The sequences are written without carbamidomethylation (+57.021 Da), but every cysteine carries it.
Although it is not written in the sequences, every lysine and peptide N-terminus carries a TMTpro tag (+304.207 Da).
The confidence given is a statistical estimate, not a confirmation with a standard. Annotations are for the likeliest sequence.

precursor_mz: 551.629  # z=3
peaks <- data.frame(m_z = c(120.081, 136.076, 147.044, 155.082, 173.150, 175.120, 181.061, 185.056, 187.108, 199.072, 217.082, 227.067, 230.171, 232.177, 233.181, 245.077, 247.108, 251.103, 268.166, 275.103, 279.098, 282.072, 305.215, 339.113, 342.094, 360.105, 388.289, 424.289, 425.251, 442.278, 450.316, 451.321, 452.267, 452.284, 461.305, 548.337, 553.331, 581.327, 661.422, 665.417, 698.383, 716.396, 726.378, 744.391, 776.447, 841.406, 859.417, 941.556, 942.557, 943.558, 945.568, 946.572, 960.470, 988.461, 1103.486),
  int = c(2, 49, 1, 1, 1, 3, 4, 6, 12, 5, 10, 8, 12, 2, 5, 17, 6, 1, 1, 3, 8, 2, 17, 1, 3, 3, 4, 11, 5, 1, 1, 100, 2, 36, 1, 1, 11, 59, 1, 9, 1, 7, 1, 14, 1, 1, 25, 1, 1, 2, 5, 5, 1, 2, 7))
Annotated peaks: 451.32 -> y1, 581.33 -> b2, 136.08 -> imm Y, 452.28 -> b1, 859.42 -> b4, 245.08 -> internal-DE, 305.22 -> intact tag, 744.39 -> b3, 553.33 -> a2, 424.29 -> a1, 217.08 -> internal-DE-CO, 665.42 -> y3, 279.10 -> internal-YD, 227.07 -> internal-DE-H2O, 716.40 -> a3, 1103.49 -> b6, 360.11 -> internal-DED, 342.09 -> internal-DED-H2O, 988.46 -> b5, 120.08 -> imm F, 960.47 -> a5, 251.10 -> internal-YD-CO, 726.38 -> b3-H2O, 841.41 -> b4-H2O, 776.45 -> y4-H2O
Call: FEYDEDVK [very high, 99%]
Modifications: only the fixed ones
Molecular formula: C63[13C]14H115N11[15N]4O24
Monoisotopic mass: 1651.8590 Da
Share of listed intensity explained: 80%
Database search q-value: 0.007
Protein match: Ubiquitin carboxyl-terminal hydrolase (Usp5, A6ILL7)
Taxon: Rattus norvegicus
Order taken from the database: none

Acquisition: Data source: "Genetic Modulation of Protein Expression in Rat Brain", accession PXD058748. The sample was prepared from Rattus norvegicus. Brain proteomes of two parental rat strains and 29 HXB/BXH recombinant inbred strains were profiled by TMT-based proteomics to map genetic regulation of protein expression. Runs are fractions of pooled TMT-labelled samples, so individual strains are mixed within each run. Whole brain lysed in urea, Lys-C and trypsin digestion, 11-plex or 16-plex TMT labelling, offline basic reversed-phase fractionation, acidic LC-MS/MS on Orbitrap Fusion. Recorded for this sample: material: whole brain. Protease for the digest: trypsin. MS instrument: Orbitrap Fusion | fragmentation: HCD.